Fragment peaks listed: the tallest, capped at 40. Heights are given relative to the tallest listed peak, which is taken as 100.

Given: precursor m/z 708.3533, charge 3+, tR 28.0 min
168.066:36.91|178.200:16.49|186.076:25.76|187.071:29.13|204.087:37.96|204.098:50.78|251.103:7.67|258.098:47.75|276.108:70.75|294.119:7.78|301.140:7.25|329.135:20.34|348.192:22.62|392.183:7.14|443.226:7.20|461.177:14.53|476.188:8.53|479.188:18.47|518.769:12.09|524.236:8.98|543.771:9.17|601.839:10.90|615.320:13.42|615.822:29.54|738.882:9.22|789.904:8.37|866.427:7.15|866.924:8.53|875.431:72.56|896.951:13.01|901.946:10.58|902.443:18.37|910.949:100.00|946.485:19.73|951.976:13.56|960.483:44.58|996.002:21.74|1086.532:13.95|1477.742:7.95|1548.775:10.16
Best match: AATQAKDAAGNVLHQTGDAVAN
Chance of being right: 90%
Mods: none
Elemental formula: C87H143N29O33
Calculated monoisotopic mass: 2122.0403 Da
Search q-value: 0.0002
From protein: Uncharacterized protein (LOC112289949, A9SU24)
Neutral mass: 2122.038 Da
Order taken from the database: A1-A5, K6-Q15, T16-D18
Fragment assignments: 204.10 (y2), 443.23 (b5), 738.88 (b15++), 875.43 (b18++), 910.95 (b19++), 960.48 (b20++), 996.00 (b21++), 187.07 (y2-NH3), 866.43 (b18-H2O++), 866.92 (b18-NH3++), 901.95 (b19-H2O++), 902.44 (b19-NH3++), 951.98 (b20-NH3++)

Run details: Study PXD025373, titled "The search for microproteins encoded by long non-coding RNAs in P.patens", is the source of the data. The biological source of the sample is Physcomitrium patens. No protease was used to prepare these peptides. Acquired on Q Exactive HF with HCD.